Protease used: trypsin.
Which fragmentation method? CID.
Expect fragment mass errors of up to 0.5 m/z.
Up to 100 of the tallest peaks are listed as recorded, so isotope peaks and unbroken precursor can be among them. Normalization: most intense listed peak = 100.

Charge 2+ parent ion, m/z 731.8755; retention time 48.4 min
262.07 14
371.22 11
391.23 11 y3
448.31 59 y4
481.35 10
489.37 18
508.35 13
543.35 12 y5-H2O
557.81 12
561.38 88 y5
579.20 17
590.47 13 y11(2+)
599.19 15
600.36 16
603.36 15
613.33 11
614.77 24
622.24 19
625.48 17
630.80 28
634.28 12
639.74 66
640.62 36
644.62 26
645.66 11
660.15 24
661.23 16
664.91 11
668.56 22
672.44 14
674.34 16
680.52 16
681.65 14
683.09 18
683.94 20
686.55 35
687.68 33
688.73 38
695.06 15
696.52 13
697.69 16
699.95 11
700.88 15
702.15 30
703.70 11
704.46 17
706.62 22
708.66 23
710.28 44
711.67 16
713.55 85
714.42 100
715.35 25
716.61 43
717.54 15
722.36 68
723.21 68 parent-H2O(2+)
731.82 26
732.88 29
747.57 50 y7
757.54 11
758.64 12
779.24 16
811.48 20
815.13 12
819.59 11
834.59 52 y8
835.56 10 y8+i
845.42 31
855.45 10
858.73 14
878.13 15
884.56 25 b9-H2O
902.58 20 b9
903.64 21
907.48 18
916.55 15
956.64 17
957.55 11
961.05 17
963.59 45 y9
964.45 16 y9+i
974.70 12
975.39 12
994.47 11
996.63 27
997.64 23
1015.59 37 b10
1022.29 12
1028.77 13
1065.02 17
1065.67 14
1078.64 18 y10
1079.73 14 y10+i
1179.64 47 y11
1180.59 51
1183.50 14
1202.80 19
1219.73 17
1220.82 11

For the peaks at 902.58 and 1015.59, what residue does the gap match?
The gap equals 113.01 and corresponds to leucine or isoleucine (L/I), which has a residue mass of 113.08.

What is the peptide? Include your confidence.
LAVTDESSVLGESR 0.99